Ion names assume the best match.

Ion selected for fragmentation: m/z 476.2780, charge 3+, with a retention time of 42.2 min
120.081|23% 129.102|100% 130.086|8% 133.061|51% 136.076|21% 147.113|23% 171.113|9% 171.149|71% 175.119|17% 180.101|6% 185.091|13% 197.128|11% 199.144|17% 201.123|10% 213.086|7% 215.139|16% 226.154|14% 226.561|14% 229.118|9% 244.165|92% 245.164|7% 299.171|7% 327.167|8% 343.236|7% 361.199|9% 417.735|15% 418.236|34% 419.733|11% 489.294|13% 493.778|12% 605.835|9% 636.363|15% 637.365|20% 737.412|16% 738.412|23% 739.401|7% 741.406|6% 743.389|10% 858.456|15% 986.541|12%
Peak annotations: 147.113 (y(1)), 244.165 (y(2)), 343.236 (y(3)), 858.456 (y(8)), 493.778 (y(9)^2), 199.144 (b(2)), 129.102 (y(1)-H2O), 130.086 (y(1)-NH3), 226.154 (y(2)-H2O), 605.835 (y(11)-H2O^2), 171.149 (a(2))
Match: VVEIKEDGTIVPK 99%
PTMs: none
Calculated mass: 1425.8079 Da
Cleavages seen: 6 of 12
Protein match: ABC-type dipeptide/oligopeptide/nickel transport system, permease component (Ferpe_1839, H9UEE7)
Protein positions: 149-161
Protein's organism: Fervidobacterium pennivorans

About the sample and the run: In terms of species, the sample is from Fervidobacterium pennivorans DSM 9078. Sample conditions: strain: DSM 9078; genome: CP003260. The proteins were cleaved with trypsin. Measurements were performed with Orbitrap Exploris 480 as the instrument.